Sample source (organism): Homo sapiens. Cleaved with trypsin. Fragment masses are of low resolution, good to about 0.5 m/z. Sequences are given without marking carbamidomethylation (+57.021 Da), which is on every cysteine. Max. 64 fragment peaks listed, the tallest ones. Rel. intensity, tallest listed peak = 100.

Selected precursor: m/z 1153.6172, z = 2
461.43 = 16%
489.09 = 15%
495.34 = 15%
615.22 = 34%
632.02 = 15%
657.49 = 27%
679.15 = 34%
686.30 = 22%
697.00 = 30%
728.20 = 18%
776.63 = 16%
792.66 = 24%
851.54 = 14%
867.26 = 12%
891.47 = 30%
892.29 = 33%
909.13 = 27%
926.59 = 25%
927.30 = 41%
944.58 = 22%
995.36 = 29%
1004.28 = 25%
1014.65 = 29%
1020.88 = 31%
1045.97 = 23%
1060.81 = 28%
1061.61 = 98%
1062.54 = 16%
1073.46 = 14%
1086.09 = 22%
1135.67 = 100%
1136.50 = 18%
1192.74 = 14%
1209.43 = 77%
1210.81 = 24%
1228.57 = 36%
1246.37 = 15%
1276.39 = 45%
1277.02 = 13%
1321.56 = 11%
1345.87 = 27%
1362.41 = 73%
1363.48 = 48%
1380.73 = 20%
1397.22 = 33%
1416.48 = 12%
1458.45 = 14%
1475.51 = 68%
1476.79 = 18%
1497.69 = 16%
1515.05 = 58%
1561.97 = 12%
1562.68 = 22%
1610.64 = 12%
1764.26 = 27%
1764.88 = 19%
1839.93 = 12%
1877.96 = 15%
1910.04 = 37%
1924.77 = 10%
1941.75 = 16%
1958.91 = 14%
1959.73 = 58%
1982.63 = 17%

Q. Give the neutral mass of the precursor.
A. That works out to 2305.220 Da: (m/z − 1.00728) × 2.

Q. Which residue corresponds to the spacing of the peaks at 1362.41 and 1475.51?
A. It works out to 113.10, which fits leucine or isoleucine (L/I) (residue mass 113.08).

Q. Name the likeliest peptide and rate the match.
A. ETQAINSSLSTLGLVIM(ox)ALSNK (confidence 0.99)

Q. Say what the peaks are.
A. 461.43 y4+; 679.15 y6+; 792.66 y7+; 891.47 y8+; 1061.61 y10+; 1362.41 y13+; 1475.51 y14+; 1562.68 y15+; 657.49 b6+; 944.58 b9+; 1515.05 b15+; 1958.91 b19+; 926.59 b9-H2O+; 927.30 b9-NH3+; 1014.65 b10-NH3+; 1228.57 b12-NH3+; 1497.69 b15-NH3+; 1062.54 y10+ M+1; 1363.48 y13+ M+1

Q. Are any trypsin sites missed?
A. No, none.

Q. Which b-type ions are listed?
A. b6, b9, b15 and b19.

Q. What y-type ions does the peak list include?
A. y4, y6, y7, y8, y10, y13, y14 and y15.